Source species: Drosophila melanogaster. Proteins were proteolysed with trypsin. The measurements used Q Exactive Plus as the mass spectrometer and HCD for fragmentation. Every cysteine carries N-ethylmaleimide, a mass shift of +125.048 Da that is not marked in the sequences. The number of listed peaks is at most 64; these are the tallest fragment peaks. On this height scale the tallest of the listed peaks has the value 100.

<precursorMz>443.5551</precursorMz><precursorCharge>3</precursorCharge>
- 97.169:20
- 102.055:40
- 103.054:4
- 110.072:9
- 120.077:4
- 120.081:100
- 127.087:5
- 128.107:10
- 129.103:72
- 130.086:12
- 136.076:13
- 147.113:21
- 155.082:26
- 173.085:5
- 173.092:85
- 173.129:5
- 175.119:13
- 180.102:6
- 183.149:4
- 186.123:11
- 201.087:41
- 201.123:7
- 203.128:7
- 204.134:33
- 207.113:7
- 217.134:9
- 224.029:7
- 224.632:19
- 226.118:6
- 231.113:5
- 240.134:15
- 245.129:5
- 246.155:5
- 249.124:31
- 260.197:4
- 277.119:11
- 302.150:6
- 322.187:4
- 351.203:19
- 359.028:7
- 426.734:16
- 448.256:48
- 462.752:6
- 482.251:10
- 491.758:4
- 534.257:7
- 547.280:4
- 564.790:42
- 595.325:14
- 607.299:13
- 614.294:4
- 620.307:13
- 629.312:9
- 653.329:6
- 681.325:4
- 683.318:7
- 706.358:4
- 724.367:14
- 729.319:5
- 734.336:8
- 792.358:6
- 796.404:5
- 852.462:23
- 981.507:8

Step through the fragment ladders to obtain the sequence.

The precursor, m/z 443.5551 with charge state 3+, has neutral mass 1327.643 Da.

Take water plus a proton (19.018) as the start and read the y series from the C-terminus:
y1 147.113: +128.095 = K
y2 204.134: +57.021 = G
y3 351.203: +147.069 = F
y4 448.256: +97.053 = P
y5 595.325: +147.069 = F
y6 724.367: +129.042 = E
y7 852.462: +128.095 = K
y8 981.507: +129.045 = E
Whole peptide (MH+) minus the last y ion: 347.14 = a gap (residues unknown)

b series, read from the N-terminus, starting from a proton (1.007):
b2 201.087: +200.080 = a gap, perhaps A + E
b ion 734.336: +533.249 = a gap (residues unknown)

b 201.087 plus y 981.507 differs from the neutral mass plus two protons by 147.06 = F

What the steps support is <gap 200.080>FEKEFPFGK; they leave the rest open.

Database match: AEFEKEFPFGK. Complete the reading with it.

200.080: AE, 200.080 by calculation
Its calculated mass is 1327.645 Da, and the precursor gives 1327.643.

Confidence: 99%
Ions assigned:
  120.081 immonium F
  173.092 a2
  129.103 y1-H2O
  448.256 y4
  564.790 y9 2+
  201.087 b2
  102.055 immonium E
  204.134 y2
  249.124 int EF-CO
  852.462 y7
  147.113 y1
  224.632 y4 2+
  351.203 y3
  426.734 y7 2+
  595.325 y5
  724.367 y6
  620.307 y10-H2O 2+
  130.086 y1-NH3
  277.119 int EF
  186.123 y2-H2O
  482.251 y8-H2O 2+
  217.134 int FP-CO
  629.312 y10 2+
  981.507 y8
  734.336 b6
  534.257 int EFEK
  302.150 int PFG
  245.129 int FP
  706.358 y6-H2O